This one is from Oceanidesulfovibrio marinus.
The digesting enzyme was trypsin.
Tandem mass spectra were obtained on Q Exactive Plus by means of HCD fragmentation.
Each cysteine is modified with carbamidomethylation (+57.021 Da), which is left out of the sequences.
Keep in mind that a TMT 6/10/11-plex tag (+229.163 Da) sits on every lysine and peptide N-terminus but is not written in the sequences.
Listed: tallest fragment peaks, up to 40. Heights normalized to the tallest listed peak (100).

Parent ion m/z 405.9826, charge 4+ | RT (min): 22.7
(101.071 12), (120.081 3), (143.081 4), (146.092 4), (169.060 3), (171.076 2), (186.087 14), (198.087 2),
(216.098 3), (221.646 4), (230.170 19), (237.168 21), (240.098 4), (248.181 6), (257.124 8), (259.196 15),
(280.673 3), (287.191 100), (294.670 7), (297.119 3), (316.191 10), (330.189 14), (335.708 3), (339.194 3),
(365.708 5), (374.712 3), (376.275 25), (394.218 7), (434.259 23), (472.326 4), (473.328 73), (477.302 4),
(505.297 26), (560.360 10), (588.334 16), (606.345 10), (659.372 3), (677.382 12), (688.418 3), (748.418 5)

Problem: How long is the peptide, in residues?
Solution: The peptide is 12 residues long.

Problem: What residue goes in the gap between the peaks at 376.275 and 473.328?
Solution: The spacing of 97.053 matches proline (P), whose residue mass is 97.053.

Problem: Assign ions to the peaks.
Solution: 376.275 [y1 +K], 473.328 [y2 +P], 237.168 [y2(2+)], 560.360 [y3 +S], 688.418 [y4 +Q], 287.191 [b1 +G], 434.259 [b2 +F], 505.297 [b3 +A], 606.345 [b4 +T], 677.382 [b5 +A], 748.418 [b6 +A], 335.708 [y4-H2O(2+)], 588.334 [b4-H2O], 659.372 [b5-H2O], 259.196 [a1], 477.302 [a3], 143.081 [int(AA)], 186.087 [int(GQ)], 198.087 [int(QS-H2O)], 216.098 [int(QS)], 257.124 [int(QQ)], 101.071 [Imm-Q], 120.081 [Imm-F], 230.170 [whole tag]

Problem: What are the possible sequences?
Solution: GFATAAGQQSPK [almost certain]

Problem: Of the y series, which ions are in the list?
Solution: y1, y2, y3 and y4.

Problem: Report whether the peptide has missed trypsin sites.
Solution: None.

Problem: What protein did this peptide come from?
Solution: ABC transporter substrate-binding protein (DQK91_19555, A0A6P1ZEQ2), residues 310 to 321.

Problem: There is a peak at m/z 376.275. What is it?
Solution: m/z 376.275 is y1: the last residue (K), charge 1+.